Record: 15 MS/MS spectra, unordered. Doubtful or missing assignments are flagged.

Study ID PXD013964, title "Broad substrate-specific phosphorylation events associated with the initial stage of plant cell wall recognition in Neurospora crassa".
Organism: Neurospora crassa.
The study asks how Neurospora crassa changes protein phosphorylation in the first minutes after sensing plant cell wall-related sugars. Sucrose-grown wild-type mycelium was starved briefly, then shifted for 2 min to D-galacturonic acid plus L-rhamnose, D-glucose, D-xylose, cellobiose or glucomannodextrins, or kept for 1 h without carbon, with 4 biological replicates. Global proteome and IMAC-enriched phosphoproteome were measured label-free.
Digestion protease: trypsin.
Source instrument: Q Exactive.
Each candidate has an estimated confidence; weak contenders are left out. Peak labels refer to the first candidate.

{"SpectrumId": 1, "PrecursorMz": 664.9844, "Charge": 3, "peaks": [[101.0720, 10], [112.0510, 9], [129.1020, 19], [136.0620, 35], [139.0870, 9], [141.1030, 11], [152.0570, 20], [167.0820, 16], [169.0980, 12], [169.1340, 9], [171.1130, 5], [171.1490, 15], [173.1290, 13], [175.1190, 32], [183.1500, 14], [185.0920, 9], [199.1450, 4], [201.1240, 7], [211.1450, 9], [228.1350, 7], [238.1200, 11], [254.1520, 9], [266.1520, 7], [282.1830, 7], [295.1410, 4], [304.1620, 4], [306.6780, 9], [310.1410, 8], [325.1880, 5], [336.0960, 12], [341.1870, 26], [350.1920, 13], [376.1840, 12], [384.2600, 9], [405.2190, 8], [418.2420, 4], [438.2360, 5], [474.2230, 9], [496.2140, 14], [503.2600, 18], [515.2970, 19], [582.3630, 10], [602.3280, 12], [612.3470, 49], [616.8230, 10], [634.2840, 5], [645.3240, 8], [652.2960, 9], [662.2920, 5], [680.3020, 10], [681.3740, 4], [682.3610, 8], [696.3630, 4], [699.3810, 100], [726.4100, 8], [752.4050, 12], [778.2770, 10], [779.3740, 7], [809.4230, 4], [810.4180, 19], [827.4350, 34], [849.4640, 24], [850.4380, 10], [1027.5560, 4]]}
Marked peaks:
101.0720	Q immonium
175.1190	y1
304.1620	y2
325.1880	VQP internal
341.1870	y6-H2O++
350.1920	y6++
405.2190	y7-H2O++
503.2600	y4
602.3280	y5
681.3740	y6-H2O
682.3610	y6-NH3
699.3810	y6
778.2770	b8-H2O
809.4230	y7-H2O
810.4180	y7-NH3
827.4350	y7
1027.5560	y9
Best hit: TSAANS[Phospho]PSVATVQPVAQER
ID confidence: weak
Could also be: TS[Phospho]AANSPSVATVQPVAQER, very weak; T[Phospho]SAANSPSVATVQPVAQER, very weak; TSAANSPS[Phospho]VATVQPVAQER, very weak
The doubt is over which residue is modified.

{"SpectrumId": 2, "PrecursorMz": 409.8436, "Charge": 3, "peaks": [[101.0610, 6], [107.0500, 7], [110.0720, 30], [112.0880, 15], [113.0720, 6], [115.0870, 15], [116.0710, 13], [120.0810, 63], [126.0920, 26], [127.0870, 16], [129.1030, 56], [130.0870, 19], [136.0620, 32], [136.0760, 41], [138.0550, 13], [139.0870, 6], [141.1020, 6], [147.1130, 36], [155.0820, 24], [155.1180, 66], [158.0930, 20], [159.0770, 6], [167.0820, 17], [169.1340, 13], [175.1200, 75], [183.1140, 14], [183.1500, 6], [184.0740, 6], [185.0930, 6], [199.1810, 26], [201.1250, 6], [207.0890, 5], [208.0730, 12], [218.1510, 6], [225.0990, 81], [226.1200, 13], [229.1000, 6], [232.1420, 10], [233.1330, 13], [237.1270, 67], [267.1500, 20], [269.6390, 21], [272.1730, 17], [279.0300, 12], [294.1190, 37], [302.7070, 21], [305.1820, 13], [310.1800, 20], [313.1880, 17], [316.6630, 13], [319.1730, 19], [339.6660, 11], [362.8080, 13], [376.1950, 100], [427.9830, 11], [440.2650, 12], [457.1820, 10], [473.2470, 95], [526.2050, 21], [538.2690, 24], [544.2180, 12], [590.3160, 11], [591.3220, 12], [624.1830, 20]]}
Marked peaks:
110.0720	H immonium
112.0880	R-NH3 immonium
127.0870	PG-CO internal
136.0760	Y immonium
155.0820	PG internal
158.0930	y1-NH3
175.1200	y1
183.1140	SL-H2O internal
201.1250	SL internal
207.0890	b2-H2O
225.0990	b2
232.1420	y2
237.1270	y5++
294.1190	b3-H3PO4
319.1730	y3
376.1950	y4
457.1820	b4-H3PO4
473.2470	y5
544.2180	b5-H3PO4
624.1830	b5-H2O
Best hit: SHS[Phospho]YSLPGSGR
ID confidence: strong
Could also be: SHSYS[Phospho]LPGSGR, very weak
The doubt is over which residue is modified.

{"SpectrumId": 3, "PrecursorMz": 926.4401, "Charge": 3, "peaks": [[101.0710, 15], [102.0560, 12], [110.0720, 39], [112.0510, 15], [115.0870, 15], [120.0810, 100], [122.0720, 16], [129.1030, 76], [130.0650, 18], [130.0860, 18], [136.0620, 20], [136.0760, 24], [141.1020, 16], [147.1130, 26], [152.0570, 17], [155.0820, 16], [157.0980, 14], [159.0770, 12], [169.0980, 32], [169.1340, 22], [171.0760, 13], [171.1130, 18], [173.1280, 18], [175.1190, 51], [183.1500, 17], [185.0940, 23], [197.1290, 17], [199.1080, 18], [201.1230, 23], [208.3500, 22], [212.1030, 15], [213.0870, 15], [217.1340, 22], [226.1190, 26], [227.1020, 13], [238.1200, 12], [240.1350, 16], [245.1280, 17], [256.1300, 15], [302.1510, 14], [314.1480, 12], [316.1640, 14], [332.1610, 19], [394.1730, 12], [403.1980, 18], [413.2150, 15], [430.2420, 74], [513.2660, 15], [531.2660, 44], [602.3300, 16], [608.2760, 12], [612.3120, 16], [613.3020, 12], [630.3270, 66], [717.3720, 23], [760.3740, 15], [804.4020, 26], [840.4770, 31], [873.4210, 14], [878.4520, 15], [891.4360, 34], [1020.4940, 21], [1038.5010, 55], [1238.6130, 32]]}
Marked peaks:
101.0710	Q immonium
120.0810	F immonium
155.0820	PG internal
157.0980	a2
159.0770	GT internal
169.1340	VP-CO internal
171.1130	TP-CO internal
173.1280	SI-CO internal
175.1190	y1
185.0940	b2
197.1290	VP internal
199.1080	TP internal
201.1230	SI internal
217.1340	PF-CO internal
238.1200	PGT-H2O internal
245.1280	PF internal
256.1300	PGT internal
302.1510	PFG internal
314.1480	b3-H2O
316.1640	y3-NH3
332.1610	b3
403.1980	b4
413.2150	y4-NH3
430.2420	y4
602.3300	a6
612.3120	b6-H2O
613.3020	b6-NH3
630.3270	b6
717.3720	y6
804.4020	y7
873.4210	y8-H2O
891.4360	y8
1020.4940	y9-H2O
1038.5010	y9
1238.6130	y11
Best hit: SPFAQVPGTSS[Phospho]PFGVSIFSSWTPTGR
ID confidence: weak
Could also be: SPFAQVPGTS[Phospho]SPFGVSIFSSWTPTGR, very weak; SPFAQVPGT[Phospho]SSPFGVSIFSSWTPTGR, very weak
The doubt is over which residue is modified.

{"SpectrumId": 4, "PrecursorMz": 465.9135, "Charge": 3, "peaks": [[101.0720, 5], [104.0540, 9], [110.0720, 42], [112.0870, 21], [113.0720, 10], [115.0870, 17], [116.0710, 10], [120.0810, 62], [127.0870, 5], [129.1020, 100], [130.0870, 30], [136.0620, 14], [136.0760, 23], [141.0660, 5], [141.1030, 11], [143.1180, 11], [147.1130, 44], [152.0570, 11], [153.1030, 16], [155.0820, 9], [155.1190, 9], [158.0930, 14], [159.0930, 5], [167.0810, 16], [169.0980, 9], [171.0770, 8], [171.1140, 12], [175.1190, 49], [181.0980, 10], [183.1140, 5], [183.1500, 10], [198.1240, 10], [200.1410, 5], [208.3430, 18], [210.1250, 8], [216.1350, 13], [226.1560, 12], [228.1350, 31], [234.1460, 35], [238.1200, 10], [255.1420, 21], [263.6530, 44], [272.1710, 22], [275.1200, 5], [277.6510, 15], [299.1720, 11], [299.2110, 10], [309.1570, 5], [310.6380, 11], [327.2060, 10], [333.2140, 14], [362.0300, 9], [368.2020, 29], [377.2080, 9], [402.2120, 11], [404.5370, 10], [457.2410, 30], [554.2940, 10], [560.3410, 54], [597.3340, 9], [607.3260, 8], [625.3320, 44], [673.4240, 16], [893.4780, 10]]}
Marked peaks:
129.1020	y1-H2O
130.0870	y1-NH3
147.1130	y1
159.0930	b3++
198.1240	b2-H2O
216.1350	b2
228.1350	IGG internal
234.1460	y2
277.6510	b6-H3PO4++
299.1720	b3-H2O
327.2060	GGLV internal
333.2140	y3
457.2410	b5-H3PO4
554.2940	b6-H3PO4
560.3410	y6
625.3320	b7-H3PO4
673.4240	y7
Best hit: KSTAS[Phospho]PAIGGLVSK
ID confidence: moderate
Could also be: KS[Phospho]TASPAIGGLVSK, very weak; KST[Phospho]ASPAIGGLVSK, very weak
The doubt is over which residue is modified.

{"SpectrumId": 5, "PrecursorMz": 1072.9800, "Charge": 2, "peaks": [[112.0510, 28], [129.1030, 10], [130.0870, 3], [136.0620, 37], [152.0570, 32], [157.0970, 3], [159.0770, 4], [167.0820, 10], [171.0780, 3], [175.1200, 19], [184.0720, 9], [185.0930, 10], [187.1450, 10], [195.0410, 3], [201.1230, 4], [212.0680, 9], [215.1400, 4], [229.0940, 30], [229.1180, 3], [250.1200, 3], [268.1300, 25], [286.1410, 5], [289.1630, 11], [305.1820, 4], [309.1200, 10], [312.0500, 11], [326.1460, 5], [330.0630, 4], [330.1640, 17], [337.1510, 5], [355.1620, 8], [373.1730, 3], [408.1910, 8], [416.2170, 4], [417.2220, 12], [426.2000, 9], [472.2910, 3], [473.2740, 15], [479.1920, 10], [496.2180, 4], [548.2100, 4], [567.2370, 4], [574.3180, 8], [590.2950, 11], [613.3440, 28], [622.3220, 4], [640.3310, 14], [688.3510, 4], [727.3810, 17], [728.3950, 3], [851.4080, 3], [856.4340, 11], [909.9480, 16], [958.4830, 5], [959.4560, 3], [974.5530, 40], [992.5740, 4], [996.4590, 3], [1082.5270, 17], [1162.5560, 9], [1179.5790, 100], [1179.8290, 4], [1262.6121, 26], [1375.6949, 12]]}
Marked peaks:
157.0970	PS-CO internal
159.0770	SA internal
167.0820	PS-H2O internal
175.1200	y1
185.0930	PS internal
212.0680	b2-NH3
229.0940	b2
268.1300	PST-H2O internal
286.1410	PST internal
289.1630	y2
309.1200	b3-NH3
326.1460	b3
373.1730	PSTS internal
417.2220	y3
496.2180	b5-H2O
590.2950	y10++
613.3440	y5
688.3510	y12-H3PO4++
727.3810	y6
856.4340	y7
909.9480	y17-H3PO4++
1082.5270	y9
1162.5560	y10-NH3
1179.5790	y10
1262.6121	y11-H3PO4
1375.6949	y12-H3PO4
Best hit: NNPSTSALT[Phospho]PPEENPVQNR
ID confidence: very strong

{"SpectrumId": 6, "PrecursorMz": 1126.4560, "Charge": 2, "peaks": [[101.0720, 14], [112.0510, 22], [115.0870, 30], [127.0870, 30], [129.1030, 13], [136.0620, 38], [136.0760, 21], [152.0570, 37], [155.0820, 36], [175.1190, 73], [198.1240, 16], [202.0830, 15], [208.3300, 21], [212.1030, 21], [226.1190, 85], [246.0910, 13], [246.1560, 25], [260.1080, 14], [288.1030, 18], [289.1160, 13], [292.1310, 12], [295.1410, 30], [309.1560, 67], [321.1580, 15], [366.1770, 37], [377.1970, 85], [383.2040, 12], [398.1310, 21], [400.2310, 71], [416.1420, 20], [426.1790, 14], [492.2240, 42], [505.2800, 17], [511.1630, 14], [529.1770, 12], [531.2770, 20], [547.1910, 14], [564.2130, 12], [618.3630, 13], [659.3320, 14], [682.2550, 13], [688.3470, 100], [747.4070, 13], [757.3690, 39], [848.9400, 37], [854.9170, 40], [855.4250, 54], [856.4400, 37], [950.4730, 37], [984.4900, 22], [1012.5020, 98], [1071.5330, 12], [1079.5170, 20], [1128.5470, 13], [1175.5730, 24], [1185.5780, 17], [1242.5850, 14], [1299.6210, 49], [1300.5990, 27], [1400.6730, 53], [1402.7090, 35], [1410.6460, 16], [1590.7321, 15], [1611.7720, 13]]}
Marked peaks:
101.0720	Q immonium
136.0760	Y immonium
175.1190	y1
202.0830	GGS internal
246.1560	y2
289.1160	SSN internal
377.1970	y3
416.1420	b5-NH3
492.2240	y4
564.2130	b6
688.3470	y6
757.3690	y7-H3PO4
856.4400	y8-H3PO4
984.4900	y10-H3PO4
1071.5330	y11-H3PO4
1128.5470	y12-H3PO4
1185.5780	y13-H3PO4
1242.5850	y14-H3PO4
1299.6210	y15-H3PO4
1590.7321	y17-H3PO4
Best hit: GSSSNMYQGGGGSGAVS[Phospho]PVDMAR
ID confidence: very strong

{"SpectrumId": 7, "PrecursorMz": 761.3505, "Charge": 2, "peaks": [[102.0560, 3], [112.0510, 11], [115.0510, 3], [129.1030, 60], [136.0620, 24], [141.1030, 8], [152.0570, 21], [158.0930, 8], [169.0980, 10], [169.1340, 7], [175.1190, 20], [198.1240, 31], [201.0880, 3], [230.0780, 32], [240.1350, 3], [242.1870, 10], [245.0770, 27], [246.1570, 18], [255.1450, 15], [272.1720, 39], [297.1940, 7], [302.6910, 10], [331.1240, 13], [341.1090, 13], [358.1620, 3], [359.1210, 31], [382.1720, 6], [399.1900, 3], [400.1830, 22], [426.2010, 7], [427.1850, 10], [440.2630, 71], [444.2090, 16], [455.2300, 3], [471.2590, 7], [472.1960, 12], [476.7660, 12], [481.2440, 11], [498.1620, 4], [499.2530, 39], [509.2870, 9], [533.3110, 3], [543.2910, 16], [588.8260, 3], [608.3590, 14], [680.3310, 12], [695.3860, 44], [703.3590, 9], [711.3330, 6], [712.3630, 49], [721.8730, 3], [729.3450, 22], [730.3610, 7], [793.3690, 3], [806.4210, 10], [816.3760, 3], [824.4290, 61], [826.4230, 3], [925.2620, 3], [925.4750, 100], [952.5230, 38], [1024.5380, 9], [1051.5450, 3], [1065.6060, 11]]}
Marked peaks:
102.0560	E immonium
115.0510	b2
141.1030	PA-CO internal
158.0930	y1-NH3
169.0980	PA internal
175.1190	y1
230.0780	b3
242.1870	LK internal
245.0770	DE internal
255.1450	y2-NH3
272.1720	y2
331.1240	a4
341.1090	b4-H2O
358.1620	DEL internal
359.1210	b4
400.1830	b8-NH3++
440.2630	y4
476.7660	y9-H3PO4++
509.2870	y5-H3PO4
533.3110	y10-H3PO4++
608.3590	y6-H3PO4
695.3860	y7-H3PO4
711.3330	b7-H2O
712.3630	precursor-H3PO4++
729.3450	b7
793.3690	y7
816.3760	b8
824.4290	y8-H3PO4
952.5230	y9-H3PO4
1065.6060	y10-H3PO4
Best hit: GGDELKESVS[Phospho]PAPR
ID confidence: very strong

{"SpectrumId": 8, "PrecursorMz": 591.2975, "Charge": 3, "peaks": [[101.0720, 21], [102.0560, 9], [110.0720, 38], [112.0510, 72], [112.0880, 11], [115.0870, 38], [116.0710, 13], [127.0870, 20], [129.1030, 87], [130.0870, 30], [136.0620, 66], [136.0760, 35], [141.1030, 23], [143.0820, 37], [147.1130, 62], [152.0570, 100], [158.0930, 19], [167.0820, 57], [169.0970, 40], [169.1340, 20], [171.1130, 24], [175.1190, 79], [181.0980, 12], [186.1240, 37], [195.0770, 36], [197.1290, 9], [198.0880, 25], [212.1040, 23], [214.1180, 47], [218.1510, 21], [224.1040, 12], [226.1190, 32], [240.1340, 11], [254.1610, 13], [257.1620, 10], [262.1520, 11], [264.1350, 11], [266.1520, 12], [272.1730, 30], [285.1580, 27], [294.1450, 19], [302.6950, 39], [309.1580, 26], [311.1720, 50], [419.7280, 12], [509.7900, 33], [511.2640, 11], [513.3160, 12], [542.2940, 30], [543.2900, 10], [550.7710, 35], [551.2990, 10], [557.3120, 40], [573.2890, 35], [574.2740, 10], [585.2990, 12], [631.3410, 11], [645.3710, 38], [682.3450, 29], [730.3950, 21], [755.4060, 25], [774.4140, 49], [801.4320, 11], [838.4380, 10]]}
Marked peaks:
101.0720	Q immonium
112.0880	R-NH3 immonium
115.0870	a2
143.0820	b2
158.0930	y1-NH3
175.1190	y1
186.1240	a3
214.1180	b3
254.1610	y2-H2O
257.1620	a4
272.1730	y2
285.1580	b4
419.7280	y8-H3PO4++
557.3120	y5
585.2990	precursor-H2O+++
755.4060	y7
838.4380	y8-H3PO4
Best hit: AAAAAALAPQT[Phospho]PTPSTPR
ID confidence: strong

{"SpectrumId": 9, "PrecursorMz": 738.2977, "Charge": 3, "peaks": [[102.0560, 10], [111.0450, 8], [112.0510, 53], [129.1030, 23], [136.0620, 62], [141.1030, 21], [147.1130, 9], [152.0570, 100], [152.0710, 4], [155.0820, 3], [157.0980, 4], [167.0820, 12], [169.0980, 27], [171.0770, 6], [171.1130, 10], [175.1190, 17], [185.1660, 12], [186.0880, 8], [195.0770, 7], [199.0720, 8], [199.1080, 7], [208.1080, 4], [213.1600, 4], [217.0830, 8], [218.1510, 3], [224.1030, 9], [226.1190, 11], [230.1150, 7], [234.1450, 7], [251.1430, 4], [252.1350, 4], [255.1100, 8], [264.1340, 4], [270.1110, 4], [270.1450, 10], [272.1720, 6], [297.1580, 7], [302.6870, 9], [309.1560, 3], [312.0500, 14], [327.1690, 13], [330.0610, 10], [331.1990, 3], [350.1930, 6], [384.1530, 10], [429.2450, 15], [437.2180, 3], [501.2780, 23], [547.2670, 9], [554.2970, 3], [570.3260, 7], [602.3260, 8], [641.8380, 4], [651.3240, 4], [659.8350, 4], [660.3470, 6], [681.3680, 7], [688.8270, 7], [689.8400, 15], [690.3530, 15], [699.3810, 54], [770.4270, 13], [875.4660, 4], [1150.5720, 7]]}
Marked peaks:
102.0560	E immonium
175.1190	y1
186.0880	b2
251.1430	y4++
252.1350	PAT-H2O internal
255.1100	b3-H2O
270.1450	PAT internal
309.1560	TPQ-H2O internal
327.1690	TPQ internal
350.1930	y6++
384.1530	b4-H2O
501.2780	y4
602.3260	y5
681.3680	y6-H2O
699.3810	y6
Best hit: ANSEPS[Phospho]PPATDS[Phospho]EAPTPQTR
ID confidence: very weak
Could also be: ANSEPS[Phospho]PPAT[Phospho]DSEAPTPQTR, very weak; ANS[Phospho]EPSPPATDS[Phospho]EAPTPQTR, very weak; ANS[Phospho]EPS[Phospho]PPATDSEAPTPQTR, very weak
The doubt is over which residue is modified.

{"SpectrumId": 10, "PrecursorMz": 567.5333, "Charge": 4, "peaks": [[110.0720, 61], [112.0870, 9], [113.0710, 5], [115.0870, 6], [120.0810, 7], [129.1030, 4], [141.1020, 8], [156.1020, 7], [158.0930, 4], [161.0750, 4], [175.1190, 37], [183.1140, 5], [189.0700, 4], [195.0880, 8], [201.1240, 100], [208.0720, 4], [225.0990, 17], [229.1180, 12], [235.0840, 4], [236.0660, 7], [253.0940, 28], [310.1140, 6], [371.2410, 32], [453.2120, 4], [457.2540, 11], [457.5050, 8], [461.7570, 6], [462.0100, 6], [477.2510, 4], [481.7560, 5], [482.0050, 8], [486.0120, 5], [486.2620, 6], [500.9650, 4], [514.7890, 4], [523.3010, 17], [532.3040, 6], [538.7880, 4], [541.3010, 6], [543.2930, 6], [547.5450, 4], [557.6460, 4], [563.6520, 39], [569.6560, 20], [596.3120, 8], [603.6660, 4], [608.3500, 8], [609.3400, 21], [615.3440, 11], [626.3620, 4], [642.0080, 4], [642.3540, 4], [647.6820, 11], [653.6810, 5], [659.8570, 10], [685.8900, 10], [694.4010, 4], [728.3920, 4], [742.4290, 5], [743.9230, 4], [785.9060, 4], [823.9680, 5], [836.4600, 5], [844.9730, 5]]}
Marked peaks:
110.0720	H immonium
112.0870	R-NH3 immonium
158.0930	y1-NH3
161.0750	GM-CO internal
175.1190	y1
189.0700	GM internal
195.0880	HG internal
201.1240	a2
225.0990	DH-CO internal
229.1180	b2
253.0940	DH internal
310.1140	DHG internal
371.2410	y3
523.3010	y10-H2O++
532.3040	y10++
596.3120	y16+++
608.3500	y6-H2O
609.3400	y6-NH3
626.3620	y6
694.4010	y13-H3PO4++
844.9730	y16-H3PO4++
Best hit: DIDHGMIS[Phospho]VRPPSRPASPVR
ID confidence: very weak
Could also be: DIDHGMISVRPPS[Phospho]RPASPVR, very weak; DIDHGMISVRPPSRPAS[Phospho]PVR, very weak
The doubt is over which residue is modified.

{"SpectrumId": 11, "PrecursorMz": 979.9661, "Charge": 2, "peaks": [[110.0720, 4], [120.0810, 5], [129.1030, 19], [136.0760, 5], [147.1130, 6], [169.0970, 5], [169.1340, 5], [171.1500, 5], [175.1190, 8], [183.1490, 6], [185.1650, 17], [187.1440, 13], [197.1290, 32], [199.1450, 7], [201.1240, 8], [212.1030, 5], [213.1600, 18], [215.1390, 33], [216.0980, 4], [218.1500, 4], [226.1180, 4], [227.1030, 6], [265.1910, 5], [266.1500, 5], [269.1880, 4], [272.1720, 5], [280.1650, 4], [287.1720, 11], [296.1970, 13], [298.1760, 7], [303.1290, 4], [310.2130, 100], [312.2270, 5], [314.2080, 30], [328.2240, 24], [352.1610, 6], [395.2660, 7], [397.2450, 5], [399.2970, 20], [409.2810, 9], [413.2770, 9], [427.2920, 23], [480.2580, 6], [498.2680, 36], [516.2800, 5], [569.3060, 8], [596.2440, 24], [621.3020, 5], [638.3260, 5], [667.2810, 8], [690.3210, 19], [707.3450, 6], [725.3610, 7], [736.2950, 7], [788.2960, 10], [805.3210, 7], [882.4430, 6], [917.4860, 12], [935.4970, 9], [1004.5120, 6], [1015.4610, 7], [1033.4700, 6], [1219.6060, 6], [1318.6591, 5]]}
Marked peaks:
129.1030	y1-H2O
147.1130	y1
169.0970	AP internal
171.1500	VV-CO internal
185.1650	LV-CO internal
187.1440	a2
197.1290	b2-H2O
199.1450	VV internal
201.1240	y2-NH3
212.1030	PN internal
213.1600	LV internal
215.1390	b2
216.0980	TN internal
218.1500	y2
280.1650	PLS-H2O internal
287.1720	y3-H3PO4
296.1970	TLV-H2O internal
298.1760	PLS internal
310.2130	b3-H2O
312.2270	LVV internal
314.2080	TLV internal
328.2240	b3
399.2970	a4
409.2810	b4-H2O
413.2770	TLVV internal
427.2920	b4
498.2680	y5-H3PO4
569.3060	y6-H3PO4
596.2440	y5
667.2810	y6
1033.4700	y10-H2O
Best hit: LTLVVTNS[Phospho]PLSSAPNS[Phospho]AK
ID confidence: weak
Could also be: LTLVVTNSPLSS[Phospho]APNS[Phospho]AK, very weak; LTLVVTNSPLS[Phospho]SAPNS[Phospho]AK, very weak
The doubt is over which residue is modified.

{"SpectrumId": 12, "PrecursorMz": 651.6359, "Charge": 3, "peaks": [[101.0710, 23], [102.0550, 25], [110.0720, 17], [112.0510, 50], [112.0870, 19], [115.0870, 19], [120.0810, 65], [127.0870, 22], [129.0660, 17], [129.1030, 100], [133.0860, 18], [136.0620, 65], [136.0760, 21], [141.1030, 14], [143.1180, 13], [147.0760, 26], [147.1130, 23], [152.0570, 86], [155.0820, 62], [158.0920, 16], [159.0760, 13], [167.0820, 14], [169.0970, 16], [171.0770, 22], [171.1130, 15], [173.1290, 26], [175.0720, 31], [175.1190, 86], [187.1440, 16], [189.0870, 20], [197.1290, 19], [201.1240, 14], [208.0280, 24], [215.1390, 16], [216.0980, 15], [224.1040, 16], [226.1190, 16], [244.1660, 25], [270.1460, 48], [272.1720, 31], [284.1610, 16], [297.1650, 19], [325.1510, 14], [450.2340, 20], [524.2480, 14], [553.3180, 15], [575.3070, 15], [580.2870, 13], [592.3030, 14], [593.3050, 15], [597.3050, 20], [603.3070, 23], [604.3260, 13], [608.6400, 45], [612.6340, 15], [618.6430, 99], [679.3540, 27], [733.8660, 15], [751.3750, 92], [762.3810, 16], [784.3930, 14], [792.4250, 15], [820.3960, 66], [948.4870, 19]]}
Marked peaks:
112.0870	R-NH3 immonium
120.0810	F immonium
147.0760	a2
158.0920	y1-NH3
175.0720	b2
175.1190	y1
270.1460	b3-H2O
450.2340	y4
580.2870	y10++
597.3050	y5
733.8660	y15-H3PO4++
751.3750	y7
784.3930	y16-H3PO4++
820.3960	y8-H3PO4
948.4870	y9-H3PO4
Best hit: SSLTSGSSSIKS[Phospho]PGFSTSR
ID confidence: very strong

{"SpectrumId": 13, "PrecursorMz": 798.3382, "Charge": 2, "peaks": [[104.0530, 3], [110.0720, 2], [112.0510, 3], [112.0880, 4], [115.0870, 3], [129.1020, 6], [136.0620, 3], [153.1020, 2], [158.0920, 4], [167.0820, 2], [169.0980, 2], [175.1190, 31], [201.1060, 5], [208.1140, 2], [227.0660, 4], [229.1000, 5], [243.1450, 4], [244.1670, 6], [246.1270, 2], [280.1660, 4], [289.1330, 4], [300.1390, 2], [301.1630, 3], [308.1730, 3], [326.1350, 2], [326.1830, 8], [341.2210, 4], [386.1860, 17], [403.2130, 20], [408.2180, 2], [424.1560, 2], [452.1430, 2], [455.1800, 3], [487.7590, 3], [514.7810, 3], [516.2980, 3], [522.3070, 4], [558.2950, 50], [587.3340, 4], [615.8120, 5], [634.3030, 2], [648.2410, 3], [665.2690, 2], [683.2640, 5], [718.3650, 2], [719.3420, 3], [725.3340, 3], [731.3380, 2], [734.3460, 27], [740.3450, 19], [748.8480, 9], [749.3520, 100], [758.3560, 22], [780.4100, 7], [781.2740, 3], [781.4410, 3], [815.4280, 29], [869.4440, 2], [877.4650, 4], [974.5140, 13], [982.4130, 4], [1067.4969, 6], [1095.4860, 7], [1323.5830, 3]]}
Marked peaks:
104.0530	M immonium
112.0880	R-NH3 immonium
158.0920	y1-NH3
175.1190	y1
201.1060	PM-CO internal
229.1000	PM internal
289.1330	y2-NH3
300.1390	PMA internal
301.1630	SGR internal
386.1860	y3-NH3
403.2130	y3
408.2180	y7++
514.7810	y9++
516.2980	y4
558.2950	y10++
587.3340	y5
615.8120	y11++
749.3520	precursor-H3PO4++
815.4280	y7
982.4130	b10-H3PO4
1095.4860	b11-H3PO4
1323.5830	b13-H3PO4
Best hit: [Gln->pyro-Glu]-QSS[Phospho]DSGRPMAIPMR
ID confidence: moderate
Could also be: [Gln->pyro-Glu]-QS[Phospho]SDSGRPMAIPMR, very weak
The doubt is over which residue is modified.

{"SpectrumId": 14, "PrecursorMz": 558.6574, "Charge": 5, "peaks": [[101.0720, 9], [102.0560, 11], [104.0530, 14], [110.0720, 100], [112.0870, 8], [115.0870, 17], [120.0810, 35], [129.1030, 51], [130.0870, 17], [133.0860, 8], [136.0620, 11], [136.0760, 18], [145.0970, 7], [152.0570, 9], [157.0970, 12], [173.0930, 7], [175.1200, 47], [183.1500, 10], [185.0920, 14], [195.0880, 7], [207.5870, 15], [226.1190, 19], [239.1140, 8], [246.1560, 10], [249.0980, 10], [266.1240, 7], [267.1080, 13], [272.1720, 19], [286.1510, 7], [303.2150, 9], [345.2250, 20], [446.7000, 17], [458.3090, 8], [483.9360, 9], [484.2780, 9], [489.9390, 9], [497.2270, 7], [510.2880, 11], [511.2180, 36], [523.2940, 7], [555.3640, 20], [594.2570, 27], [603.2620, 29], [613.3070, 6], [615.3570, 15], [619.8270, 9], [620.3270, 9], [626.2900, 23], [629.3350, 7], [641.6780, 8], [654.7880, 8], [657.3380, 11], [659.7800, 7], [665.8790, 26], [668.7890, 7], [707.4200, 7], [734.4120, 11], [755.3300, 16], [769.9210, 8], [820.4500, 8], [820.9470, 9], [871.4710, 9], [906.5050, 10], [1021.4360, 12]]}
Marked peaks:
102.0560	E immonium
104.0530	M immonium
110.0720	H immonium
112.0870	R-NH3 immonium
157.0970	PS-CO internal
175.1200	y1
185.0920	PS internal
195.0880	GH internal
226.1190	PGA internal
239.1140	HT internal
246.1560	y2
249.0980	EH-H2O internal
266.1240	AGH internal
267.1080	EH internal
286.1510	b2
345.2250	y3
446.7000	b8++
458.3090	y4
511.2180	b9++
555.3640	y5
594.2570	b11-H2O++
603.2620	b11++
626.2900	b6
659.7800	b12-H2O++
668.7890	b12++
755.3300	b7
1021.4360	b9
Best hit: REPGADEHEPSMVAGHEHTS[Phospho]PLVAR
ID confidence: moderate
Could also be: REPGADEHEPS[Phospho]MVAGHEHTSPLVAR, very weak; REPGADEHEPSMVAGHEHT[Phospho]SPLVAR, very weak
The doubt is over which residue is modified.

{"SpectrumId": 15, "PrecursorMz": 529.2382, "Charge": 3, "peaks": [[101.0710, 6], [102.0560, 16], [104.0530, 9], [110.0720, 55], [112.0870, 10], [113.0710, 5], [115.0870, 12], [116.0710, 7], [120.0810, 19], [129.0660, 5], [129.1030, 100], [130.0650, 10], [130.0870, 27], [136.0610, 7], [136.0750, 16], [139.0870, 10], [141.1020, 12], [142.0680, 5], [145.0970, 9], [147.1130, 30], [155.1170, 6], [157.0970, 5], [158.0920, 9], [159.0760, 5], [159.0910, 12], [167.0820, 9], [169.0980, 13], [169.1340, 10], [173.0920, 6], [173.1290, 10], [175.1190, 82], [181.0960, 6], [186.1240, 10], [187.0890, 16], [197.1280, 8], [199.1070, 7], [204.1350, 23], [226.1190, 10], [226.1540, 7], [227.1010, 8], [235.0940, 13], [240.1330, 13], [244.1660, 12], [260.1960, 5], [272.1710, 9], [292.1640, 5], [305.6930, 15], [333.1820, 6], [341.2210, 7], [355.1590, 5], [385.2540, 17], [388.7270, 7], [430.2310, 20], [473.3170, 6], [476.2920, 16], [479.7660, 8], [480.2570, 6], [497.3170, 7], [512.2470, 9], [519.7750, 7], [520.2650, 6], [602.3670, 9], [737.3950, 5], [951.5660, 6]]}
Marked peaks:
104.0530	M immonium
110.0720	H immonium
112.0870	R-NH3 immonium
158.0920	y1-NH3
169.0980	b2-NH3
175.1190	y1
186.1240	b2
385.2540	y3
737.3950	y7
Best hit: KGS[Phospho]VMS[Phospho]VGSAHPLR
ID confidence: moderate
Could also be: KGSVMS[Phospho]VGS[Phospho]AHPLR, very weak; KGS[Phospho]VMSVGS[Phospho]AHPLR, very weak
The doubt is over which residue is modified.